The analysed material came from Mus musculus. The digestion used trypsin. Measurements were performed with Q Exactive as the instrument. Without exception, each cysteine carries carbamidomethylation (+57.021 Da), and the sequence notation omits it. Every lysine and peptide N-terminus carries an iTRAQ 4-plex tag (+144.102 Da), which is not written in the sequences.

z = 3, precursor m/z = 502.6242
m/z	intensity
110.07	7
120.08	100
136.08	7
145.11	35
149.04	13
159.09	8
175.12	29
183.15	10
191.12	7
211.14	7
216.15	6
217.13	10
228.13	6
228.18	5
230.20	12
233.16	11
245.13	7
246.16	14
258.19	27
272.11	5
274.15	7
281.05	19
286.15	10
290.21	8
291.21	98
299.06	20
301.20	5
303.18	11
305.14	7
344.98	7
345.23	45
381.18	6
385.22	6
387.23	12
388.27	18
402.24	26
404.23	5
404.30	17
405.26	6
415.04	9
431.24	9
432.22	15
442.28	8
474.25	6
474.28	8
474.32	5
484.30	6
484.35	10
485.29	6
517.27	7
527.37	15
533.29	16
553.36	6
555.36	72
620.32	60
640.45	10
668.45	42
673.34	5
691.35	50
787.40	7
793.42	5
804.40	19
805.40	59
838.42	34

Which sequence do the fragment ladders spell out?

The neutral mass of the precursor (m/z 502.6242, 3+) is 1504.851 Da.

y series, reading in from the C-terminus, initial value water plus a proton (19.018):
y1 175.12: +156.10 = R
y2 303.18: +128.06 = Q
y3 402.24: +99.06 = V
y4 533.29: +131.05 = M
y5 620.32: +87.03 = S
y6 691.35: +71.03 = A
y7 838.42: +147.07 = F
Gap from the last y ion to MH+: 667.44 = a gap, not read here

b series, N-terminal end first, starting from the mass of a proton (1.007):
b1 246.16: +245.15 = T with the terminal +144.10
b2 345.23: +99.07 = V
b3 442.28: +97.05 = P
b4 555.36: +113.08 = L/I
b5 668.45: +113.09 = L/I

The assignment is TVPLLFASMVQR, and calculation gives its mass as 1504.856 Da. The masses do not tell L from I, so that choice is not read from the ladders.

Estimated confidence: 0.99
Identified fragments: 120.08 [immonium F], 145.11 [whole tag], 175.12 [y1+], 183.15 [internal-PL-CO], 211.14 [internal-PL], 228.13 [internal-VQ], 246.16 [b1+], 286.15 [y2-NH3+], 303.18 [y2+], 345.23 [b2+], 385.22 [y3-NH3+], 402.24 [y3+], 442.28 [b3+], 527.37 [a4+], 533.29 [y4+], 555.36 [b4+], 620.32 [y5+], 640.45 [a5+], 668.45 [b5+], 673.34 [y6-H2O+], 691.35 [y6+], 838.42 [y7+]